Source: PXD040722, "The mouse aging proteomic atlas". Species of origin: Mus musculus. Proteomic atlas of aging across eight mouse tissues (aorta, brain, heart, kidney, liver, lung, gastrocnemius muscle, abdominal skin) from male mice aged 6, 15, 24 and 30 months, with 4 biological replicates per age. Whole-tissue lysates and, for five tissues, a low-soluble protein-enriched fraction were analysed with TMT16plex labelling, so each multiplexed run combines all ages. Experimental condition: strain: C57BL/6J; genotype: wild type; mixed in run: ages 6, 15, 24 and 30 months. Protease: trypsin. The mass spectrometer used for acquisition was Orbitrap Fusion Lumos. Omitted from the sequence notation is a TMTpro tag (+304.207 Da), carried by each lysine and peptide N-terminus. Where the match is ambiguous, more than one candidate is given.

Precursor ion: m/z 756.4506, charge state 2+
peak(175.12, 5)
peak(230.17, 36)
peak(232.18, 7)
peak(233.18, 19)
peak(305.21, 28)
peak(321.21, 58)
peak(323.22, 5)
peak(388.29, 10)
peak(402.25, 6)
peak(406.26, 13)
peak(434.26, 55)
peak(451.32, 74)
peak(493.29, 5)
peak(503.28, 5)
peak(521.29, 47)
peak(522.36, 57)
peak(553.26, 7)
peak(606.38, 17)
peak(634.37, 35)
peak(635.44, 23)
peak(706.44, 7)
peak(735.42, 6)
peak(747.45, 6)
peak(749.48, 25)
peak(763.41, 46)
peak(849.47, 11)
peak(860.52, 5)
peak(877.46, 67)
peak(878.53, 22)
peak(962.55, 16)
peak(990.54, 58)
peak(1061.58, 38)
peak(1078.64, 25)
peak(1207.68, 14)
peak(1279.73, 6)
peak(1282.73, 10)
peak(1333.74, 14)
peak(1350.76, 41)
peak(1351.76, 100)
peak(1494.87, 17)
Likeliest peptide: ESIENLAK, 99%
Mods: only the fixed ones | Calculated monoisotopic mass: 1510.8852 Da | Precursor mass error: +1.0 ppm | Share of listed intensity explained: 65% | Bond coverage: 7 of 7 | From protein: Nidogen-1 (Nid1, P10493) | Species: Mus musculus | Observed mass: 1510.887 Da | Order not fixed by the main ion series: none
Ion assignments:
- y1, 451.32
- b5, 877.46
- b6, 990.54
- y2, 522.36
- b1, 434.26
- b2, 521.29
- b4, 763.41
- b7, 1061.58
- b3, 634.37
- tag ion, 305.21
- y7, 1078.64
- y4, 749.48
- y3, 635.44
- y5, 878.53
- a3, 606.38
- a6, 962.55
- a1, 406.26
- a5, 849.47
- parent-H2O 2+, 747.45
- a4, 735.42
- a2, 493.29
- b2-H2O, 503.28
- y5-H2O, 860.52